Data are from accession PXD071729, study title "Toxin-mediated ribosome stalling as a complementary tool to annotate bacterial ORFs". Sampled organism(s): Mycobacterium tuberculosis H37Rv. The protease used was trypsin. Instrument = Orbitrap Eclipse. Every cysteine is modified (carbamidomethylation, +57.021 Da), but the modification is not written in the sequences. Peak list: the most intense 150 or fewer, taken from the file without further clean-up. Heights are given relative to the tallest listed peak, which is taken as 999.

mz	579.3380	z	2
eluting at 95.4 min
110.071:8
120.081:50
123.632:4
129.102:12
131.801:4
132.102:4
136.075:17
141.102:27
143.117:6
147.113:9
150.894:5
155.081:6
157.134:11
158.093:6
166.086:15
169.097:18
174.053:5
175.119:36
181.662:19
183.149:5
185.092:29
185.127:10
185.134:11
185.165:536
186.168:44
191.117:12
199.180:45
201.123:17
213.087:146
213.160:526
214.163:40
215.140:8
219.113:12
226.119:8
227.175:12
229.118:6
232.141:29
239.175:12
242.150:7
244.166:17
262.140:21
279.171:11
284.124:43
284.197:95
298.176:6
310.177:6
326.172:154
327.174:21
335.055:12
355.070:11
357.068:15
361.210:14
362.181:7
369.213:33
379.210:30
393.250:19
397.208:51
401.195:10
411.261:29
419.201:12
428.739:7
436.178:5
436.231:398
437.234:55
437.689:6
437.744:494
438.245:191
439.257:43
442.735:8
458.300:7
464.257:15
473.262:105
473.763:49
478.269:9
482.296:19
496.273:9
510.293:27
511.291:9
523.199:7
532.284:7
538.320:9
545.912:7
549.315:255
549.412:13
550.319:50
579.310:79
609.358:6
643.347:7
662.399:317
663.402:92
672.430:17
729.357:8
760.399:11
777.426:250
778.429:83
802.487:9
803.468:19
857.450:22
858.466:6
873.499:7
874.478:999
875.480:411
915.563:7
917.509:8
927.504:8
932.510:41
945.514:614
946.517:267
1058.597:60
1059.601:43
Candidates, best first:
1) VLAPDLIGFGR (very high)
Modified residues: none; Calculated monoisotopic mass: 1156.6604 Da; Precursor error: +0.9 ppm; Share of listed intensity explained: 91%; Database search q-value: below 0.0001; Protein match: Haloalkane dehalogenase 1 (dhmA1, P9WMS3); Location: 76-86; Measured neutral mass: 1156.661 Da; Order not fixed by the main ion series: none
Peak assignments:
120.081  Imm-F
141.102  internal AP-CO
157.134  internal LA-CO
158.093  y(1)-NH3+
169.097  internal AP
175.119  y(1)+
185.092  internal PD-CO
185.127  internal LA
185.165  a(2)+
186.168  a(2)+ isotope
199.180  internal LI-CO
201.123  internal DL-CO
213.087  internal PD
213.160  b(2)+
214.163  b(2)+ isotope
227.175  internal LI
229.118  internal DL
232.141  y(2)+
284.124  internal APD
284.197  b(3)+
326.172  internal PDL
327.174  internal PDL isotope
362.181  y(3)-NH3+
379.210  y(3)+
397.208  internal LAPD
419.201  y(4)-NH3+
428.739  y(8)-H2O++
436.231  y(4)+
437.234  y(4)+ isotope
437.744  y(8)++
438.245  y(8)++ isotope
439.257  internal PDLI
464.257  y(9)-H2O++
473.262  y(9)++
473.763  y(9)++ isotope
478.269  b(5)-H2O+
496.273  b(5)+
532.284  y(5)-NH3+
549.315  y(5)+
550.319  y(5)+ isotope
609.358  b(6)+
643.347  internal PDLIGF
662.399  y(6)+
663.402  y(6)+ isotope
760.399  y(7)-NH3+
777.426  y(7)+
778.429  y(7)+ isotope
857.450  y(8)-NH3+
874.478  y(8)+
875.480  y(8)+ isotope
927.504  y(9)-H2O+
945.514  y(9)+
946.517  y(9)+ isotope
1058.597  y(10)+
1059.601  y(10)+ isotope